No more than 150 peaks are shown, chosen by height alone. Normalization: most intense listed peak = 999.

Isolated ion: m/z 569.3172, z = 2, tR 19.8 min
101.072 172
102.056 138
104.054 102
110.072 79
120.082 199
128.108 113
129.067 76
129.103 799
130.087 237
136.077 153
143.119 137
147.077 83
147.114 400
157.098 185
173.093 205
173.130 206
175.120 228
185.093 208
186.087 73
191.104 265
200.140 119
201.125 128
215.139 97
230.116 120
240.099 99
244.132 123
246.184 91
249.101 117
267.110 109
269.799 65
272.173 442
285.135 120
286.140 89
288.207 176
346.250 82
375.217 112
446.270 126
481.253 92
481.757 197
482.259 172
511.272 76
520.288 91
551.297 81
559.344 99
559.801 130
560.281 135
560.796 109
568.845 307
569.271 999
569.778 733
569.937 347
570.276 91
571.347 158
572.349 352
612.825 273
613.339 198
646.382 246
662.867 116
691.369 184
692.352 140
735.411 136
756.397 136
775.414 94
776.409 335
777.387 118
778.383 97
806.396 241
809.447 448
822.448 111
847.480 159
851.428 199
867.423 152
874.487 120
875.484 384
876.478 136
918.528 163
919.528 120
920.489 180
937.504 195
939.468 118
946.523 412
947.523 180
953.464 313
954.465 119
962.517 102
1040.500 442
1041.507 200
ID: VTQYSLAEVK
Confidence: 99%
Modified residues: none; Molecular formula: C51H84N12O17; Precursor error: +10.6 ppm; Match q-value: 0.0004; Precursor neutral mass: 1136.620 Da
Explained peaks:
- immonium Q, 101.072
- immonium E, 102.056
- y1-H2O, 129.103
- y1-NH3, 130.087
- immonium Y, 136.077
- y1, 147.114
- a2, 173.130
- b2, 201.125
- y2, 246.184
- y3, 375.217
- y4, 446.270
- y9-NH3^2, 511.272
- y5, 559.344
- precursor-NH3^2, 560.796
- y6, 646.382
- b6, 692.352
- y7, 809.447
- y8-NH3, 920.489
- y8, 937.504

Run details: The proteins were cleaved with trypsin. Acquisition details: instrument Orbitrap Exploris 480, fragmentation HCD.